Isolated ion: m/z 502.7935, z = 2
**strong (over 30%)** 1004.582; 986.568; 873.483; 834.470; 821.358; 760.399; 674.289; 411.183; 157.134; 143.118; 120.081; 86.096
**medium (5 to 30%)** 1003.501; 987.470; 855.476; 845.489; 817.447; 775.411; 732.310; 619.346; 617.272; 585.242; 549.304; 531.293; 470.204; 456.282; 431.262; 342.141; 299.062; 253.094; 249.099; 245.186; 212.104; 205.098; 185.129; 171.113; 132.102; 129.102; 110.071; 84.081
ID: GLSKYPNLL
Confidence: almost certain, 99%
Precursor mass error: +2.2 ppm
Backbone bonds with an ion: 5 of 8
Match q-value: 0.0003
Protein: Protein farnesyltransferase/geranylgeranyltransferase type-1 subunit alpha (FNTA, P49354)
Position in protein: 288-296
Order taken from the database: G1-L2, S3-K4, P6-N7
Peak annotations: 132.102 y1, 245.186 y2, 456.282 y4, 619.346 y5, 834.470 y7, 171.113 b2, 549.304 b5, 760.399 b7, 873.483 b8, 817.447 y7-NH3, 531.293 b5-H2O, 855.476 b8-H2O, 143.118 a2, 845.489 a8, 1004.582 parent, 84.081 imm. K-NH3, 86.096 imm. L/I

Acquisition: Taxonomy: Homo sapiens. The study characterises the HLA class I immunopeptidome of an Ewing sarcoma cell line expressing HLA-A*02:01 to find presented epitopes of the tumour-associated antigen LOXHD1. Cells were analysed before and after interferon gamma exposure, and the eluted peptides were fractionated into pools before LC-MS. A protease was not used on the sample before the peptides were measured. What were the spectra measured on? Orbitrap Fusion.